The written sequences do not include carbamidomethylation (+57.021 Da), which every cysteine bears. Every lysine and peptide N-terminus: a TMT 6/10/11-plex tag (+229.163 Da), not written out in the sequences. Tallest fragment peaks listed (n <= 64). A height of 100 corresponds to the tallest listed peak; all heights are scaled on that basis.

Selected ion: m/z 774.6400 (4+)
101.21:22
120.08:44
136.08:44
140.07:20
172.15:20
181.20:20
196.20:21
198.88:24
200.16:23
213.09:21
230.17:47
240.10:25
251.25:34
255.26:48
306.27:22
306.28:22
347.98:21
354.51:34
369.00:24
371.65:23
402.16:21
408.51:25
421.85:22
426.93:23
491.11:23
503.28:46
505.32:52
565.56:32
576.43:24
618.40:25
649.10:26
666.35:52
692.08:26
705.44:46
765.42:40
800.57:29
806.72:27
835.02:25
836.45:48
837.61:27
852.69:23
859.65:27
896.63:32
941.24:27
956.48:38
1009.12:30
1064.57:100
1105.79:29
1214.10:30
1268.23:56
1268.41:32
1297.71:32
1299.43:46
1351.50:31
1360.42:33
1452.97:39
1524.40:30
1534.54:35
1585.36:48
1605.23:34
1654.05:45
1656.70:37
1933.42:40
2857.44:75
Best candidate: LCYVALDFEQEM[Oxidation]QTAATSSSLEK
Confidence: 90%
Chemical formula: C128[13C]8H217N29[15N]2O46S2
Monoisotopic mass: 3094.5244 Da
Mass error: +2.1 ppm
Explained intensity: 25%
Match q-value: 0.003
Source protein: Actin beta/gamma 1 (MGAL_10B046341, A0A8B6ERS1)
Location: 217-239
Species: Mytilus galloprovincialis
Measured neutral mass: 3094.531 Da
Residues whose order the peaks leave open: L1-C2, L6-D7, F8-S19, E22-K23
Peak assignments: y2 505.32 | y3 618.40 | y4 705.44 | b2 503.28 | b3 666.35 | b4 765.42 | b5 836.45 | b7 1064.57 | immonium F 120.08 | immonium Y 136.08 | cleaved tag 230.17

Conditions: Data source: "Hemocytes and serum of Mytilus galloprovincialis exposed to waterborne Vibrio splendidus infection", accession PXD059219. The material is from Mytilus galloprovincialis. Hemolymph pools centrifuged into hemocytes and serum; urea/thiourea/CHAPS lysis, acetone precipitation, TCEP/IAA, trypsin digestion; TMT-10plex labelling (5 control, 5 infected), high-pH reversed-phase fractionation into 8 fractions; nanoLC-MS/MS on LTQ-Orbitrap Elite. The sample: run type: fraction series; material: hemocytes; tmt mix: 5 control and 5 Vibrio splendidus infected pools; fraction: high pH fraction 5. The proteins were cleaved with trypsin. Recorded on LTQ Orbitrap Elite.